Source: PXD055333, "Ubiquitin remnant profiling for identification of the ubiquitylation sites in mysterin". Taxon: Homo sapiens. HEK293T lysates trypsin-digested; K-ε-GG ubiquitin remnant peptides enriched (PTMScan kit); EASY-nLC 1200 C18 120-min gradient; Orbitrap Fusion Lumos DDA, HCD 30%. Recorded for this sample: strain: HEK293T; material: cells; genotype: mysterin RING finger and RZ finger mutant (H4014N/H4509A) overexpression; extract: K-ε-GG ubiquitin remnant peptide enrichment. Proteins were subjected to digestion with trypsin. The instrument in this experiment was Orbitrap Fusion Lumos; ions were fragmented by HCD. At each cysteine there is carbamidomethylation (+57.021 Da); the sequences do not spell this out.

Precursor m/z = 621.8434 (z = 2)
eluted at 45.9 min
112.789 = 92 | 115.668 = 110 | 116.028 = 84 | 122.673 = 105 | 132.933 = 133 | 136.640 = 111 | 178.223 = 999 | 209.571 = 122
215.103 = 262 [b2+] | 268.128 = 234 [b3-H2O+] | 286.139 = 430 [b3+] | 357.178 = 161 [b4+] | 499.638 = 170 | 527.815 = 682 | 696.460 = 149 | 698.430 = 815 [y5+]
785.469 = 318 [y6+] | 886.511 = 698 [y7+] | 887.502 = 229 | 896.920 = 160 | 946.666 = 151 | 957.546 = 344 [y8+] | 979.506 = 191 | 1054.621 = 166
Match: (ac)-ATAATSPALK(gg)R, 99%
Elemental formula: C52H91N17O18
Calculated mass: 1241.6728 Da
Precursor error: -0.4 ppm
Share of listed intensity explained: 47%
Backbone bonds with an ion: 5 of 10
Protein: Conserved oligomeric Golgi complex subunit 1 (COG1, Q8WTW3)
Position in protein: 2-12
Order taken from the database: A1-T2, P7-R11